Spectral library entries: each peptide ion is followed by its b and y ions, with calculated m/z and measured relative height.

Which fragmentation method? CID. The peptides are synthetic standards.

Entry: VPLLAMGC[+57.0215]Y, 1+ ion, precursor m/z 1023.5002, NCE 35
310.2125 30 b3
342.1118 110 y2
399.1333 120 y3
423.2966 150 b4
494.3337 679 b5
530.1738 210 y4
601.2109 440 y5
625.3742 989 b6
682.3956 599 b7
714.2949 450 y6
827.3790 130 y7
842.4263 999 b8
924.4318 460 y8

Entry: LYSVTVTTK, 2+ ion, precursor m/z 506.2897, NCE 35
248.1605 10 y2
277.1547 360 b2
349.2082 30 y3
364.1867 60 b3
448.2766 40 y4
449.7477 10 y8++
463.2551 20 b4
549.3243 130 y5
648.3926 70 y6
663.3712 10 b6
735.4247 999 y7
898.4880 40 y8

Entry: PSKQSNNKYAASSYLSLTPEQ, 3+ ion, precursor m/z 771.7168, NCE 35
373.1718 160 y3
474.2195 50 y4
638.8177 10 b12++
674.3356 20 y6
682.3337 20 b13++
756.3635 20 b7
820.4073 70 b15++
863.9234 20 b16++
920.4654 140 b17++
970.9893 999 b18++
1019.5156 20 b19++
1084.0370 70 b20++